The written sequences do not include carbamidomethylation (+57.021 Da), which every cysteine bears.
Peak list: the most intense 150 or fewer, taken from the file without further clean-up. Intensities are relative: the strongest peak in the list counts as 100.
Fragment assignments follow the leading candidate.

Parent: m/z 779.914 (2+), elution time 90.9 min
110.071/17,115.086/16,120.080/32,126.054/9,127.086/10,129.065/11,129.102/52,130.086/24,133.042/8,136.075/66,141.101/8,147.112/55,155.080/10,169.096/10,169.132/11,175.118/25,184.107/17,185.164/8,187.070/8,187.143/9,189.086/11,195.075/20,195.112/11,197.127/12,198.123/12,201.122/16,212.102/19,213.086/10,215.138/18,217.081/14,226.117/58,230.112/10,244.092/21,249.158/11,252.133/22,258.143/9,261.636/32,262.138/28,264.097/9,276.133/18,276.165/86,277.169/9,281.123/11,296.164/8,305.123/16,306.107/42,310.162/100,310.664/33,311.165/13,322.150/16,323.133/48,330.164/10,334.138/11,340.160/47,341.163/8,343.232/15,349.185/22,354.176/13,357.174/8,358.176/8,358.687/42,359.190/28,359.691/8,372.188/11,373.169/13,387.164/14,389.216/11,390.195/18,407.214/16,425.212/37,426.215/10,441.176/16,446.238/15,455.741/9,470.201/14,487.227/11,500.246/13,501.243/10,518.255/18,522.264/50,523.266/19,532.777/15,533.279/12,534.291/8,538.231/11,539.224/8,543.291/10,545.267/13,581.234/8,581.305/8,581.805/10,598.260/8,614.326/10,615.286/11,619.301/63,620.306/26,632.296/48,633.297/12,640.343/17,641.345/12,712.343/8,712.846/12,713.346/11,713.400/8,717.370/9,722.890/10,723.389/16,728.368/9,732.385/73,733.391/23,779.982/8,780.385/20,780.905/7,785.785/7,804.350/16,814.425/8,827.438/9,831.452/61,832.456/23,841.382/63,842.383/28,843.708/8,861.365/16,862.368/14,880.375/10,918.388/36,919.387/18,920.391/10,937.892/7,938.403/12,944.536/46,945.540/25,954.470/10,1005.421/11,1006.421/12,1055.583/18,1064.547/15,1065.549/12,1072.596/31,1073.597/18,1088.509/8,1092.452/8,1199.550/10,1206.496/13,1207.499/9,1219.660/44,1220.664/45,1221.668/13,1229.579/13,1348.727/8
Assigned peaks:
* 147.112 = y1
* 390.195 = y3
* 518.255 = y4
* 619.301 = y5
* 732.385 = y6
* 831.452 = y7
* 944.536 = y8
* 1072.596 = y9
* 1219.660 = y10
* 722.890 = y12(2+)
* 212.102 = b2
* 340.160 = b3
* 487.227 = b4
* 615.286 = b5
* 728.368 = b6
* 827.438 = b7
* 129.102 = y1-18
* 130.086 = y1-17
* 372.188 = y3-18
* 373.169 = y3-17
* 500.246 = y4-18
* 814.425 = y7-17
* 195.075 = b2-17
* 322.150 = b3-18
* 323.133 = b3-17
* 470.201 = b4-17
* 598.260 = b5-17
* 184.107 = a2
* 389.216 = internal FQL
* 501.243 = internal PQFQ
* 614.326 = internal PQFQL
* 120.080 = Imm-F
* 341.163 = b3 M+1
* 620.306 = y5 M+1
* 723.389 = y12(2+) M+1
* 733.391 = y6 M+1
* 832.456 = y7 M+1
* 945.540 = y8 M+1
* 1073.597 = y9 M+1
* 1220.664 = y10 M+1
* 1221.668 = y10 M+2
Proposed peptide: NPQFQLVLTQQDK (confidence 0.99)
Mods: none; Calculated monoisotopic mass: 1557.8151 Da; Bonds covered: 11 of 12; Protein: Calpain 12 (capn12, A0A671VZW4); Location: 394-406; Organism: Sparus aurata; Precursor neutral mass: 1557.813 Da; Order not shown by the fragments: Q11-D12
Probably co-isolated: APAGGAPPPPPPGPPPPPMDLGGSSGGGDSGPDTR (4+, m/z 779.37): b2 169.096, y1 175.118, y2 276.165, b5 354.176, b6 425.212, b7 522.264, y5 545.267, y6 632.296, y8 804.350, y9 861.365, y10 918.388, y11 1005.421, b13 1064.547, y12 1092.452, y14 1206.496

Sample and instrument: organism=Sparus aurata. Conditions of this sample: material: skin mucus; treatment: hypoxia. enzyme=trypsin. Instrument used: Q Exactive.